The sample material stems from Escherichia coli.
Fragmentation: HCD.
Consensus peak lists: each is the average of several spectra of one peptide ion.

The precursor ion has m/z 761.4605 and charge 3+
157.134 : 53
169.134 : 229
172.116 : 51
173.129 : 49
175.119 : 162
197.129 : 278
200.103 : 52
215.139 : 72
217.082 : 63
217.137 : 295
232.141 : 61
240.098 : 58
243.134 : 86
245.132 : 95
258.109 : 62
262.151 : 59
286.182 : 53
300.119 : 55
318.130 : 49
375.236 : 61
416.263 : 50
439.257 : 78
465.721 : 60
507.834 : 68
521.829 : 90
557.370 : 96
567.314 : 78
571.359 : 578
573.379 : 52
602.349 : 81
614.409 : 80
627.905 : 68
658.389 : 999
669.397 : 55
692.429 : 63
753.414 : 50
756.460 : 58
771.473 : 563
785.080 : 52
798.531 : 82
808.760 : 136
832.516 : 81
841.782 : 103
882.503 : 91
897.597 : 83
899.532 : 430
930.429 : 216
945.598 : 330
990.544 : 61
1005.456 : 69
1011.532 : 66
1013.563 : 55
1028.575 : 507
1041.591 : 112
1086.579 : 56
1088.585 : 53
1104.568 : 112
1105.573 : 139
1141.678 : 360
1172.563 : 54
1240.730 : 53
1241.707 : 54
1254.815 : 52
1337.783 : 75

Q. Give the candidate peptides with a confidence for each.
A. {"MIKKIFALPVIEQISPVLSR": 0.99}

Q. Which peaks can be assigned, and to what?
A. 169.134 (int. PV-CO), 175.119 (y(1)), 197.129 (int. PV), 215.139 (int. IE-CO), 217.137 (a(2)), 240.098 (int. EQ-H2O), 243.134 (int. IE), 245.132 (b(2)), 258.109 (int. EQ), 262.151 (y(2)), 286.182 (y(5)^2), 375.236 (y(3)), 439.257 (int. PVIE), 521.829 (b(9)^2), 567.314 (int. PVIEQ), 571.359 (y(5)), 614.409 (b(5)), 627.905 (b(11)^2), 658.389 (y(6)), 669.397 (y(12)^2), 692.429 (b(12)^2), 756.460 (b(13)^2), 771.473 (y(7)), 832.516 (b(7)), 882.503 (y(8)-NH3), 899.532 (y(8)), 945.598 (b(8)), 1028.575 (y(9)), 1141.678 (parent^2), 1240.730 (y(11)), 1254.815 (b(11)), 1337.783 (y(12))

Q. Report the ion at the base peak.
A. m/z 658.389: y(6), the last 6 residues (SPVLSR), charge 1+.

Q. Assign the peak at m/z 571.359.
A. Ion y(5) is the peak at m/z 571.359: the last 5 residues (PVLSR), charge 1+.

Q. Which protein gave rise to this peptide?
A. Putative glucose-6-phosphate 1-epimerase (yeaD, P39173), residues 1 to 20.